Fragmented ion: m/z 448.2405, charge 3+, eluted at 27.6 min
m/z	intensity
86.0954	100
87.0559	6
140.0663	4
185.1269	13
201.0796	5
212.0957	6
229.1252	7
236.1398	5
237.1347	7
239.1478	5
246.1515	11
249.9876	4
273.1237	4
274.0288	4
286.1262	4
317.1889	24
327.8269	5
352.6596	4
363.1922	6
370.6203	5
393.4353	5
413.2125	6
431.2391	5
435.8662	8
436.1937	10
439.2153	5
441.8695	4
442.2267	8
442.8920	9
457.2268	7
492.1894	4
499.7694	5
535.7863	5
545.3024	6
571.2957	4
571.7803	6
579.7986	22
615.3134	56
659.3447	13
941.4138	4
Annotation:
246.1515  y2 +AR
317.1889  y3 +A
545.3024  y5 +DL
659.3447  y6 +N
579.7986  y10++
615.3134  y11++ +A
185.1269  b2 +IA
457.2268  b8++
229.1252  y2-NH3
86.0954  Imm-L/I
87.0559  Imm-N
Hits:
1) IADRVENDLAAR (confidence 99%)
Modifications: none
Monoisotopic mass: 1341.7001 Da
Precursor error: -0.3 ppm
Explained intensity: 63%
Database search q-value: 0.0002
Protein match: C2 domain-containing protein (L484_026371, W9QXX3)
Observed mass: 1341.700 Da

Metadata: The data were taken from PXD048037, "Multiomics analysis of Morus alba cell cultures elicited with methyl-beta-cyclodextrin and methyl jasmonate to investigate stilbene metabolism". The material is from Morus alba. Recorded for this sample: material: suspension culture cells; extract: total protein, phenol extraction, tryptic digest. Protein cleavage by trypsin. Acquisition: CID on 6550 iFunnel Q-TOF LC/MS.